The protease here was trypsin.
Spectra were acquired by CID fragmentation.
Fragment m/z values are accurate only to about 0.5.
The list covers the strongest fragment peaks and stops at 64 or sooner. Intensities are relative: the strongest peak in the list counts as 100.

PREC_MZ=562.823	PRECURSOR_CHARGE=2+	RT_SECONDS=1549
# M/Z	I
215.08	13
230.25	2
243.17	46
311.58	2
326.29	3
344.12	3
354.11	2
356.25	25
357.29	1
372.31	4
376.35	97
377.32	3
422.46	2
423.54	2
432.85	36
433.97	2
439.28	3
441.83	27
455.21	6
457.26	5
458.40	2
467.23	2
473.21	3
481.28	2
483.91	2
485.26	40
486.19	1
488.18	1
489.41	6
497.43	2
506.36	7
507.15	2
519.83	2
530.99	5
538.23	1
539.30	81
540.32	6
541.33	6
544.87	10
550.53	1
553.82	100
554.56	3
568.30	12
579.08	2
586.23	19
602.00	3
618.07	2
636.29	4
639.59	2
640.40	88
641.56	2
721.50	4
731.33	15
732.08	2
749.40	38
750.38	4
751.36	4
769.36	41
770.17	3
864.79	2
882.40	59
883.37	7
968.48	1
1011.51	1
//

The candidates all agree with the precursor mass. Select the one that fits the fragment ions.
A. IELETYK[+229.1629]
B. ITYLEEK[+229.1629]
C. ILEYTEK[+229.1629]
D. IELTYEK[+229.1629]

A, i.e. IELETYK[+229.1629]. A count of matched b and y ions gives 13 for A, 5 for B, 6 for C and 10 for D.

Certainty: confident
Peak identities: 376.35 y1 | 539.30 y2 | 640.40 y3 | 769.36 y4 | 882.40 y5 | 441.83 y5^2+ | 506.36 y6^2+ | 243.17 b2 | 356.25 b3 | 485.26 b4 | 586.23 b5 | 749.40 b6 | 751.36 y4-H2O | 568.30 b5-H2O | 731.33 b6-H2O | 215.08 a2 | 457.26 a4 | 553.82 prec-H2O^2+ | 357.29 b3 isotope | 377.32 y1 isotope | 486.19 b4 isotope | 540.32 y2 isotope | 641.56 y3 isotope | 750.38 b6 isotope | 770.17 y4 isotope | 883.37 y5 isotope